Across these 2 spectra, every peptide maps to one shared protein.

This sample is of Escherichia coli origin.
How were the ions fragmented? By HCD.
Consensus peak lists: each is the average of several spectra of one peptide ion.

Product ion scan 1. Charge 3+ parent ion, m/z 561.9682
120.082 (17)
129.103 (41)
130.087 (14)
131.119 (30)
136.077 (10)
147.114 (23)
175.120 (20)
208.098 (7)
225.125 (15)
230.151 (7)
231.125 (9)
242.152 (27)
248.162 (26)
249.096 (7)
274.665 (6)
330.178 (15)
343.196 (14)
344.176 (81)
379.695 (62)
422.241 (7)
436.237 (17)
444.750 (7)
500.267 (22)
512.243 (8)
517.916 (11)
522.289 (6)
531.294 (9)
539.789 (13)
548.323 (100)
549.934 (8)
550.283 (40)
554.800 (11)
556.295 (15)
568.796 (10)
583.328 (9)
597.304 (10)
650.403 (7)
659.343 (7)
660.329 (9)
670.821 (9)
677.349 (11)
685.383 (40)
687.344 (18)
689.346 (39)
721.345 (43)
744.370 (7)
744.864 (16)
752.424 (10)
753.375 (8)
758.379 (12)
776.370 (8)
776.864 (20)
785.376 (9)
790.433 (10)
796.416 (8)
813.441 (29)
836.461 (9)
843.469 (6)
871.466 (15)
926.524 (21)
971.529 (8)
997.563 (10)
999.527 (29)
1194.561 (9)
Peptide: RMVYHALQHPLYR
ID confidence: very strong
Other contenders: nothing close
Ion assignments: 136.08 immonium Y; 175.12 y1; 242.15 internal LQ; 274.67 y4++; 343.20 y5++; 344.18 b5++; 379.70 b6++; 436.24 b7++; 500.27 b8++; 522.29 a4; 531.29 y4-NH3; 548.32 y4; 550.28 b4; 556.30 p-NH3+++; 568.80 b9++; 659.34 a5; 685.38 y5; 687.34 b5; 758.38 b6; 796.42 y6-NH3; 813.44 y6; 843.47 a7; 871.47 b7; 926.52 y7; 971.53 a8; 997.56 y8; 999.53 b8

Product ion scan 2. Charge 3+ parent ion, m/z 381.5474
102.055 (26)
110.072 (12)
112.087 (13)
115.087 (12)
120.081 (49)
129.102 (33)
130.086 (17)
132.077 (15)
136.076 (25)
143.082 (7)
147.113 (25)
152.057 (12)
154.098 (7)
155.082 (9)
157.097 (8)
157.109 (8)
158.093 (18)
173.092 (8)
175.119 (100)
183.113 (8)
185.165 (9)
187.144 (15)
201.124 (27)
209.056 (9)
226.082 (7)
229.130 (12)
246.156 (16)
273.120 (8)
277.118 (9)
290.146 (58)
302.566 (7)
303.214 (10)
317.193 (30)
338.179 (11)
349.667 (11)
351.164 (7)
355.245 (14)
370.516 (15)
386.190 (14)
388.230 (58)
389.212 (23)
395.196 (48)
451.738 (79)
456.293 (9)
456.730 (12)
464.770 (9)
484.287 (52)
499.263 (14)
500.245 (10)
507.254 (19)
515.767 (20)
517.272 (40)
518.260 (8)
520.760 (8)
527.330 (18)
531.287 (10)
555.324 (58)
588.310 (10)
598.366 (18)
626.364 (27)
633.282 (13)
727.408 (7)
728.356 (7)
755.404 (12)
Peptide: RVVEAAEAAAR
ID confidence: very strong
Other contenders: nothing close
Ion assignments: 102.06 immonium E; 112.09 immonium R-NH3; 115.09 internal AA-CO; 120.08 b2-NH3++; 143.08 internal AA; 157.11 y1-H2O; 158.09 y1-NH3; 175.12 y1; 229.13 y2-NH3; 246.16 y2; 317.19 y3; 355.25 b3; 388.23 y4; 456.29 a4; 484.29 b4; 499.26 y5-H2O; 500.25 y5-NH3; 517.27 y5; 527.33 a5; 555.32 b5; 588.31 y6; 598.37 a6; 626.36 b6; 727.41 a7; 755.40 b7

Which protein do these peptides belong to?
Citrate lyase subunit beta (citE, P0A9I1).

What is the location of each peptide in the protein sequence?
RMVYHALQHPLYR (57-69), RVVEAAEAAAR (256-266).

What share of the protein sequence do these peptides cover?
The covered part amounts to 24 of 302 residues (8%).